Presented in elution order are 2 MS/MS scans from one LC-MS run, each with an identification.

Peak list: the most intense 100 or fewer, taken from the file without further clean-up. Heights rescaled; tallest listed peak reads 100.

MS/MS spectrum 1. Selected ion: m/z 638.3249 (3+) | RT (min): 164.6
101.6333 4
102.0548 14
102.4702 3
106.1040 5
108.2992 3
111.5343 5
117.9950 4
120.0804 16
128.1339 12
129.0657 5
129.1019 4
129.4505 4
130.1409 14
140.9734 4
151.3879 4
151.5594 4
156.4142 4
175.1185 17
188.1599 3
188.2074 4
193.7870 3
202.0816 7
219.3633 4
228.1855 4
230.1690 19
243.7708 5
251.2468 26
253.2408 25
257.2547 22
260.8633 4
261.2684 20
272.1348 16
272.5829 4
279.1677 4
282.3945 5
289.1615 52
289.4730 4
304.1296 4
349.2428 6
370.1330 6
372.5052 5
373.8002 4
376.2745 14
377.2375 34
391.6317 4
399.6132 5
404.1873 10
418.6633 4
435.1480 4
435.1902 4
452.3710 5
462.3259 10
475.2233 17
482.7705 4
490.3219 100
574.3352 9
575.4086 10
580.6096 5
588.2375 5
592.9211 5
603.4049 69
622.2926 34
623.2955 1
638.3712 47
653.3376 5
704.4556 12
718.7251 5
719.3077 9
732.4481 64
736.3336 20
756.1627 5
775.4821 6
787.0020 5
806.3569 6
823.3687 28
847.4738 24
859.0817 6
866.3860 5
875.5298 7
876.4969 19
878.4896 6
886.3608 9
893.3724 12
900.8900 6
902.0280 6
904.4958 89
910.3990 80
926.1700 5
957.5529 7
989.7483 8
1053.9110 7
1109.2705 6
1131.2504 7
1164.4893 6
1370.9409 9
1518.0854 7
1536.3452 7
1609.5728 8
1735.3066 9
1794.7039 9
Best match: (tmt)-FLLEN(deam)GVSSNFADNR 0.90
Modified residues: a TMT 6/10/11-plex tag on the N-terminus and deamidation on N5
Calculated mass: 1911.9529 Da
Precursor error: -0.0 ppm
Species: Mytilus galloprovincialis
Precursor neutral mass: 1911.953 Da
Assignments: imm E 102.0548, imm F 120.0804, tag reporter 128.1339, tag reporter 130.1409, y(1) 175.1185, int. SN 202.0816, intact tag 230.1690, y(2)-17 272.1348, y(2) 289.1615, a(1) 349.2428, b(1) 377.2375, y(3) 404.1873, a(2) 462.3259, y(4) 475.2233, b(2) 490.3219, a(3) 575.4086, b(3) 603.4049, y(5) 622.2926, y(5) 13C 623.2955, a(4) 704.4556, y(6)-17 719.3077, b(4) 732.4481, y(6) 736.3336, y(7) 823.3687, b(5) 847.4738, a(6) 876.4969, y(8)-17 893.3724, b(6) 904.4958, y(8) 910.3990, y(11)-17 1164.4893

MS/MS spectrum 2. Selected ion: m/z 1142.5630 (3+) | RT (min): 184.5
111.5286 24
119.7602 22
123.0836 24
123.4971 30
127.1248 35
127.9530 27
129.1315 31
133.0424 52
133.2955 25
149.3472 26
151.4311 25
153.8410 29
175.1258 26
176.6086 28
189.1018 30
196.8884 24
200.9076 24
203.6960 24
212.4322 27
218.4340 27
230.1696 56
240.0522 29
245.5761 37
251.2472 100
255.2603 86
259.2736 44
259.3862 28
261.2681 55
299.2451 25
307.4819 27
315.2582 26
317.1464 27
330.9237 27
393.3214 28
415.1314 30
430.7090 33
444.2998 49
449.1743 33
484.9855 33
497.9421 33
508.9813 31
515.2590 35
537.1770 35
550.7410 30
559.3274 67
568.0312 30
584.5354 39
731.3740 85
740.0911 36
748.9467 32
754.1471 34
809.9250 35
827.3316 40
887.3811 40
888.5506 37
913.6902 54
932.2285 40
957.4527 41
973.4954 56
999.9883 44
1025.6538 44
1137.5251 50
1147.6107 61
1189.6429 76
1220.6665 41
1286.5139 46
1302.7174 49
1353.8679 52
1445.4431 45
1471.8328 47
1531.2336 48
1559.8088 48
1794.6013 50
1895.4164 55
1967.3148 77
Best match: (tmt)-ITN(deam)GDLEC(cam)ATASNDGTC(cam)IIWDLENK(tmt)R 0.90
Modified residues: a TMT 6/10/11-plex tag on the N-terminus, deamidation on N3, carbamidomethylation on C8, carbamidomethylation on C17 and a TMT 6/10/11-plex tag on K25
Calculated mass: 3424.6645 Da
Precursor error: +0.8 ppm
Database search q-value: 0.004
Precursor neutral mass: 3424.667 Da
Assignments: tag reporter 127.1248, tag reporter 129.1315, imm C(cam) 133.0424, intact tag 230.1696, a(1) 315.2582, b(2) 444.2998, b(3) 559.3274, b(5) 731.3740, y(5) 888.5506, b(7) 973.4954, y(7) 1189.6429, y(8) 1302.7174

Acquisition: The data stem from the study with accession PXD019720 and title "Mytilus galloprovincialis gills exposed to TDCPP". Derived from Mytilus galloprovincialis. Mediterranean mussels were exposed for 7 and 28 days to seawater (control), an acetone solvent control, or 10 µg/L of the flame retardant TDCPP, and their gill proteomes were compared. Gill protein pools from the six treatments were labelled with TMT 6-plex, with one pool per treatment in each of three multiplexed experiments. Each experiment was split into eight high-pH reversed-phase fractions. Recorded for this sample: run type: fraction series; material: gills; mixed conditions: control, solvent control (acetone) and TDCPP 10 µg/L at 7 and 28 days; extract: high pH reversed-phase peptide fraction; fraction: fraction 4. Protease used: trypsin. The mass spectrometer used for acquisition was LTQ Orbitrap Elite.